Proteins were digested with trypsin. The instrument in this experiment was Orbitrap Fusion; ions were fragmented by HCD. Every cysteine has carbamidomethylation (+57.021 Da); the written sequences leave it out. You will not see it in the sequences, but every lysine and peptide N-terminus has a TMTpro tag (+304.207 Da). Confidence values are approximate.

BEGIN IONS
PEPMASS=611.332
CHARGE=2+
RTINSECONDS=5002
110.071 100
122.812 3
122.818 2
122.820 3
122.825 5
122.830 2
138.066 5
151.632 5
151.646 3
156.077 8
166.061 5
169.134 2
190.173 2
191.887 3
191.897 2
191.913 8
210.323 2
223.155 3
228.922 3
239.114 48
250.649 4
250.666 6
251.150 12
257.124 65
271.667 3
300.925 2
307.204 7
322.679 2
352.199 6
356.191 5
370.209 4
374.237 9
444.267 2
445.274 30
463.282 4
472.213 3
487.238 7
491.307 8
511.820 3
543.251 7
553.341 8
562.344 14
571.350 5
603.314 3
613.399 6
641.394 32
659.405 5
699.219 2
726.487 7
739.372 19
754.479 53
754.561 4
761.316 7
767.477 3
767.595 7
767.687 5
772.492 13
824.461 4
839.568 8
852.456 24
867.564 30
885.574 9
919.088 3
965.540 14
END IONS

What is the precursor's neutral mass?
The calculation (m/z − 1.00728) × 2 returns 1220.649 Da.

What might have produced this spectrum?
S[Phospho]APVLIHT
Conf.: near certain, 99%

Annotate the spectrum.
257.12 -> y2 | 370.21 -> y3 | 472.21 -> b1 | 543.25 -> b2 | 739.37 -> b4 | 852.46 -> b5 | 965.54 -> b6 | 239.11 -> y2-H2O | 352.20 -> y3-H2O | 445.27 -> b2-H3PO4 | 641.39 -> b4-H3PO4 | 754.48 -> b5-H3PO4 | 867.56 -> b6-H3PO4 | 824.46 -> a5 | 562.34 -> prec-H3PO4^2 | 223.16 -> int. IH-CO | 251.15 -> int. IH | 110.07 -> imm(H)

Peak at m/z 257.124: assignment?
m/z 257.124: y2, the last 2 residues (HT), charge 1+.